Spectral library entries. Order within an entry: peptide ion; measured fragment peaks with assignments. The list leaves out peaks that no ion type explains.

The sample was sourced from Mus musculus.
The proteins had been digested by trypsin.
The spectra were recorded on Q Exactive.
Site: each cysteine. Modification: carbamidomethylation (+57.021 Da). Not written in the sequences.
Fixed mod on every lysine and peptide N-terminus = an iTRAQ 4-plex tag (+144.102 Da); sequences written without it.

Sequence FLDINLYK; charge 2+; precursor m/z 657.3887
<pre>
(120.081 33) immonium F
(136.076 31) immonium Y
(145.108 66) tag ion
(200.140 7) int(IN-28)
(228.134 16) int(IN)
(264.183 17) a1
(291.215 89) y1
(292.178 44) b1
(343.160 10) int(DIN)
(405.263 11) b2
(454.278 81) y2
(456.244 11) int(LDIN)
(520.289 100) b3
(567.362 31) y3
(633.373 15) b4
(664.379 9) y4-17
(681.405 37) y4
(747.418 32) b5
(794.490 31) y5
(860.501 13) b6
(909.518 26) y6
(1022.603 20) y7
</pre>
Conf.: 99%